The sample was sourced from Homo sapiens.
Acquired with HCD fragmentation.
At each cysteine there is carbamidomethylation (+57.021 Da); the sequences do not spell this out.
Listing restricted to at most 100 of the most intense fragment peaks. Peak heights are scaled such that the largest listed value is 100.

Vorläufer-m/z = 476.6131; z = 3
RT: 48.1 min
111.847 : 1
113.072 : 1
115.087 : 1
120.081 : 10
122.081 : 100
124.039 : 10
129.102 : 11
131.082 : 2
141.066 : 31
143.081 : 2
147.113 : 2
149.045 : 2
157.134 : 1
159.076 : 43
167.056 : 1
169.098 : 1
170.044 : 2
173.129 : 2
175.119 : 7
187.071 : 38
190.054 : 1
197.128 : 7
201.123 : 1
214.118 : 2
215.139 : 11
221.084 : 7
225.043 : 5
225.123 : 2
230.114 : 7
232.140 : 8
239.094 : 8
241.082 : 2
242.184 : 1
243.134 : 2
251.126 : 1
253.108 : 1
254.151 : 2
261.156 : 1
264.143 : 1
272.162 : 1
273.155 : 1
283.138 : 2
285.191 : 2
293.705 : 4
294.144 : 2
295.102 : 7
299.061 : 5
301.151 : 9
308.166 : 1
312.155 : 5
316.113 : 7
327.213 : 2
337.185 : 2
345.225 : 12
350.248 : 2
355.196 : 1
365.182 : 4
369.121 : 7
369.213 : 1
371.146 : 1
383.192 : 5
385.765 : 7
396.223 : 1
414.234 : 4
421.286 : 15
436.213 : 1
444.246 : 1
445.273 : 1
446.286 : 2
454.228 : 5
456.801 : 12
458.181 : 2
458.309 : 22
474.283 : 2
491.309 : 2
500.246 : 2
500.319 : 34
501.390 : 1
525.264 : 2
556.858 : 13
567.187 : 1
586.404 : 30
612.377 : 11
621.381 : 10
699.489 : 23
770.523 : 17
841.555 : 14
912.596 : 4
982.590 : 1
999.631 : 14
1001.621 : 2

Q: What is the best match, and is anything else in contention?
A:
- GEELSAAAIKRIVA (98%)

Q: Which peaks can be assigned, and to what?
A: 115.087: internal-AA-CO | 143.081: internal-AA | 159.076: a2 | 173.129: internal-LS-CO | 187.071: b2 | 201.123: internal-LS | 214.118: internal-AAA | 215.139: internal-EL-CO | 225.123: internal-EL-H2O | 230.114: internal-SAA | 242.184: internal-IK | 243.134: internal-EL | 254.151: internal-LSA-H2O | 272.162: internal-LSA | 285.191: y5-NH3^2 | 293.705: y5^2 | 301.151: internal-SAAA | 316.113: b3 | 350.248: y6^2 | 385.765: y7^2 | 421.286: y8^2 | 456.801: y9^2 | 458.309: y4 | 491.309: y10-H2O^2 | 500.319: y10^2 | 556.858: y11^2 | 586.404: y5 | 612.377: y12-H2O^2 | 621.381: y12^2 | 699.489: y6 | 770.523: y7 | 841.555: y8 | 912.596: y9 | 999.631: y10

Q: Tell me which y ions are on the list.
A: y4, y5, y6, y7, y8, y9, y10, y11 and y12.

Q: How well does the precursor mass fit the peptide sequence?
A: We calculate m/z 476.6121, so the error is +2.2 ppm.